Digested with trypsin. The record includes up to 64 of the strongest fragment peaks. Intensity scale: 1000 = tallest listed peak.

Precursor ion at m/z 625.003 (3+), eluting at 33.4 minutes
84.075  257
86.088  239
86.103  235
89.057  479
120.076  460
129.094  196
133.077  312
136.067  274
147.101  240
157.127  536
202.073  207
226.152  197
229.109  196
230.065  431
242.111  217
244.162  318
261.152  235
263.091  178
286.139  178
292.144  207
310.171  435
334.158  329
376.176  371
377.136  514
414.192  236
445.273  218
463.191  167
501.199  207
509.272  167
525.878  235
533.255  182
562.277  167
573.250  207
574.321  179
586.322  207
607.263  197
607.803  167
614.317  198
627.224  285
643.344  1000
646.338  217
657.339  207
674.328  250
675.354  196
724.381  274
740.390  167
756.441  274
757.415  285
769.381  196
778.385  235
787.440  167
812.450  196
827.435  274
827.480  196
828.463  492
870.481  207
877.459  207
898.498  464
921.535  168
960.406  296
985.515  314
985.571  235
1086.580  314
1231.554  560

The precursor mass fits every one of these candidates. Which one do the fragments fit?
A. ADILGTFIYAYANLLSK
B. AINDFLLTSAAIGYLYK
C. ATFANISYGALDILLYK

Result: B, AINDFLLTSAAIGYLYK.

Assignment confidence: 99%
Explained peaks: y2 = 310.171, b4 = 414.192, y4 = 586.322, y5 = 643.344, y6 = 756.441, b7 = 787.440, y7 = 827.480, b8-H2O = 870.481, y8 = 898.498, y10 = 1086.580